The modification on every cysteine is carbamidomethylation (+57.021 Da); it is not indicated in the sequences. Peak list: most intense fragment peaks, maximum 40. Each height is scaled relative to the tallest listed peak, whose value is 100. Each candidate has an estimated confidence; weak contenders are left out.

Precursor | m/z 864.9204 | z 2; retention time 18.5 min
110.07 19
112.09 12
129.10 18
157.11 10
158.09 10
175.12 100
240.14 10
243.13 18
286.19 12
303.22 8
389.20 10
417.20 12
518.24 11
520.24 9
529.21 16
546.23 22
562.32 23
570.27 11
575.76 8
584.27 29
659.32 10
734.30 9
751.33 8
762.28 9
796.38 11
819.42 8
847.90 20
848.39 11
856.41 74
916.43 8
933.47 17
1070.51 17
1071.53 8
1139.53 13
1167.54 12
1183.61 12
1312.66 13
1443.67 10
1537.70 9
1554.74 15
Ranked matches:
  RMEELHNQEMQKR | very high, 99%
Elemental formula: C69H117N25O23S2 | Calculated monoisotopic mass: 1727.8196 Da | Precursor error: +3.9 ppm | Protein's organism: Homo sapiens | Precursor neutral mass: 1727.826 Da
Assigned peaks: 110.07 is immonium H | 112.09 is immonium R-NH3 | 157.11 is y1-H2O | 158.09 is y1-NH3 | 175.12 is y1 | 286.19 is y2-NH3 | 303.22 is y2 | 389.20 is a3 | 417.20 is b3 | 518.24 is a4 | 529.21 is b4-NH3 | 546.23 is b4 | 562.32 is y4 | 575.76 is b9-NH3(2+) | 584.27 is b9(2+) | 659.32 is b5 | 796.38 is b6 | 819.42 is y6 | 856.41 is p-NH3(2+) | 916.43 is y7-NH3 | 933.47 is y7 | 1070.51 is y8 | 1167.54 is b9 | 1183.61 is y9 | 1312.66 is y10 | 1537.70 is b12-NH3 | 1554.74 is b12

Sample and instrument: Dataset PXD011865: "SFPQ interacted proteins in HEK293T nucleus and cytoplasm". The biological source of the sample is Homo sapiens. The study examines how the splicing factor SFPQ supports EMCV replication, including its relocation to the cytoplasm and interaction with ribosomal proteins. Endogenous SFPQ was immunoprecipitated from nuclear and cytoplasmic fractions of HEK293T cells, and interacting proteins were identified by mass spectrometry. Conditions of this sample: strain: HEK293T; material: nuclear fraction; extract: anti-SFPQ immunoprecipitation. Peptides were generated by digestion with trypsin. The fragmentation method was HCD, and the measurements were made on LTQ Orbitrap Elite.